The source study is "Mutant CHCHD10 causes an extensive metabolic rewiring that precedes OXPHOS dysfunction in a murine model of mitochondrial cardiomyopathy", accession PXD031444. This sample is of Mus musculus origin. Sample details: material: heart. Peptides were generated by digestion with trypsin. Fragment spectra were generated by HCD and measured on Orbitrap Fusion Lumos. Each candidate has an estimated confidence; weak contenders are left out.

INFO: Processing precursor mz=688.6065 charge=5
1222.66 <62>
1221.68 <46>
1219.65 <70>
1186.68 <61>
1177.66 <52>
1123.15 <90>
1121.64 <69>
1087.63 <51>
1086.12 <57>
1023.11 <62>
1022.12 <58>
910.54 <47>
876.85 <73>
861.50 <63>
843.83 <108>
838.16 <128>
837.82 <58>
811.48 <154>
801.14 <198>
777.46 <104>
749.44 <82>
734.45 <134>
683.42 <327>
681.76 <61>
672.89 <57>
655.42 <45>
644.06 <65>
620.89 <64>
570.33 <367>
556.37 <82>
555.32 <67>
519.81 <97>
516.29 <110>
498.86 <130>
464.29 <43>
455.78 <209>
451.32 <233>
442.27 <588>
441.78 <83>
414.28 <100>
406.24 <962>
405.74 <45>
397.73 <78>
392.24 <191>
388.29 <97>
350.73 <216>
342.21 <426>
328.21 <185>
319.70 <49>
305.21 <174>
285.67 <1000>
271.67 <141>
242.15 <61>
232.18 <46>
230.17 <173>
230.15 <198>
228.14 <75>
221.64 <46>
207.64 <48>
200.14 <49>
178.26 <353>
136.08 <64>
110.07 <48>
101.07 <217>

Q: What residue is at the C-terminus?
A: It is lysine (K).

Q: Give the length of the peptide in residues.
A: It has 19 residues.

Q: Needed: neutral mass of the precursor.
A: Evaluating 5 × (m/z − 1.00728) gives 3437.996 Da.

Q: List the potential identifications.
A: [+304.2071]-HQLQVQAESALK[+304.2071]EQEDLK[+304.2071]K[+304.2071] 99%

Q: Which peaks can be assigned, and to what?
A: Imm-Q = 101.07, Imm-H = 110.07, int(QV-CO) = 200.14, b1++ = 221.64, int(QV) = 228.14, int(QL) = 242.15, b2++ = 285.67, tag ion = 305.21, b3++ = 342.21, b4-NH3++ = 397.73, b4++ = 406.24, a1+ = 414.28, b1+ = 442.27, y1+ = 451.32, b5++ = 455.78, y3++ = 498.86, b6++ = 519.81, b7++ = 555.32, y4++ = 556.37, b2+ = 570.33, y5++ = 620.89, y8+++ = 644.06, a3+ = 655.42, y9+++ = 681.76, b3+ = 683.42, y11+++ = 734.45, y7++ = 749.44, y12+++ = 777.46, y13+++ = 801.14, b4+ = 811.48, y14+++ = 843.83, y15+++ = 876.85, b5+ = 910.54

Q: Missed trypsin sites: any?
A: 2 found, after K12 and K18.

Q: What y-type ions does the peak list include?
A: y1, y3, y4, y5, y7, y8, y9, y11, y12, y13, y14 and y15.